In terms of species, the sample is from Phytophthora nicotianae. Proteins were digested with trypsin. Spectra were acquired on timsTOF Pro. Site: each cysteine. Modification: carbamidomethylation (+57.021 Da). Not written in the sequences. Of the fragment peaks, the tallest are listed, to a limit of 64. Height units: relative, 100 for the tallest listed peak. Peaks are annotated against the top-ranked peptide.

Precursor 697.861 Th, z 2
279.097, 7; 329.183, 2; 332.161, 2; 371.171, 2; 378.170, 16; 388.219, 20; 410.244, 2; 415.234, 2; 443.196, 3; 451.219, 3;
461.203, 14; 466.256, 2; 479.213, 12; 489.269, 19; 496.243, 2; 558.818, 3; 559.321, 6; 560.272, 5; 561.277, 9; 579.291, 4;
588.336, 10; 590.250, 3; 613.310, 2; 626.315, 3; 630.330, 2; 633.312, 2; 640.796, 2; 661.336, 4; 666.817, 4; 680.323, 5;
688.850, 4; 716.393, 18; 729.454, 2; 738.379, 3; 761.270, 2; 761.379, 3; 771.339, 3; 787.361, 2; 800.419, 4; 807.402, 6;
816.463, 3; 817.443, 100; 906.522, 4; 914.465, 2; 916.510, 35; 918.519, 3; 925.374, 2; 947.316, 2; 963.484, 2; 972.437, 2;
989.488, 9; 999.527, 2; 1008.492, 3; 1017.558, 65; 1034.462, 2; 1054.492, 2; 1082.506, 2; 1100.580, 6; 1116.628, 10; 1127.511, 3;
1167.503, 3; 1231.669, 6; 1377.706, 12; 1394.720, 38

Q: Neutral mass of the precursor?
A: 1393.707 Da, obtained as 2 × (m/z − 1.00728).

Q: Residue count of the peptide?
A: Number of residues: 13.

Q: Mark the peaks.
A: 279.097 = b2; 329.183 = int(VTQ); 378.170 = b3; 388.219 = y4; 451.219 = a4; 461.203 = b4-H2O; 479.213 = b4; 489.269 = y5; 558.818 = y11++; 560.272 = b5-H2O; 588.336 = y6; 688.850 = prec-H2O++; 716.393 = y7; 800.419 = y8-NH3; 807.402 = b7; 817.443 = y8; 916.510 = y9; 989.488 = b9-H2O; 1017.558 = y10; 1116.628 = y11; 1231.669 = y12; 1394.720 = prec

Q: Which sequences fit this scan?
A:
* YDVTVTQVTPGSK (prob. 0.99)

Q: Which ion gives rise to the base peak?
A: It is y8 at m/z 817.443: the last 8 residues (TQVTPGSK), charge 1+.

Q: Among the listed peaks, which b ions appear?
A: b2, b3, b4 and b7.